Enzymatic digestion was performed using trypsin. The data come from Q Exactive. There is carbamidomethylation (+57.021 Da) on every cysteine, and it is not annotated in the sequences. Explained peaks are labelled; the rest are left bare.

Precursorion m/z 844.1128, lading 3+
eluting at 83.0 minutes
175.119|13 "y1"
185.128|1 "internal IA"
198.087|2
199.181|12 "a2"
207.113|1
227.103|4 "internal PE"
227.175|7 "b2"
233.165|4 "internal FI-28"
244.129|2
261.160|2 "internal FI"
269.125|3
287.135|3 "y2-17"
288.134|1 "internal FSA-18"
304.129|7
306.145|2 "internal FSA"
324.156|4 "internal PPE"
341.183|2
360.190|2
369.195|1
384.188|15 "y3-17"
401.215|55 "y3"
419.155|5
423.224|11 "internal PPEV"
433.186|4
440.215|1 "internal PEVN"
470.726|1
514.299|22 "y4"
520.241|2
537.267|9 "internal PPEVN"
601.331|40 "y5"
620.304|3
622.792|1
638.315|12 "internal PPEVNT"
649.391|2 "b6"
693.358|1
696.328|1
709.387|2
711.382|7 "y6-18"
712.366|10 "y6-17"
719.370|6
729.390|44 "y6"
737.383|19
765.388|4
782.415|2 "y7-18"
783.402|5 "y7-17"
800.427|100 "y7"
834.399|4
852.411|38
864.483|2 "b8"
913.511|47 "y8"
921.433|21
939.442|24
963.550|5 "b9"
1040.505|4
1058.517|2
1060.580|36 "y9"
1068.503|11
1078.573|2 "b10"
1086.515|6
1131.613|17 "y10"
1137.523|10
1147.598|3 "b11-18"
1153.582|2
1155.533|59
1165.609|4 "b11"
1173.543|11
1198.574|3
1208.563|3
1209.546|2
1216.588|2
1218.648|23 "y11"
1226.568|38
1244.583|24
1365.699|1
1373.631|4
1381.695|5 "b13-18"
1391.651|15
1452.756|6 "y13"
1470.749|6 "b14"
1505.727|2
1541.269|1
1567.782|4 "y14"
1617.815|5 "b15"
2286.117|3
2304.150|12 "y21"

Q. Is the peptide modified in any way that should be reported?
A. Nope.

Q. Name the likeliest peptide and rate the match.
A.
- IIPPEVNTVDSFSAFIAQSLPER, 99%

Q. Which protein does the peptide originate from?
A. Thioredoxin family protein (FUT82_13840, A0A0B7GT42, Treponema phagedenis), residues 127 to 149.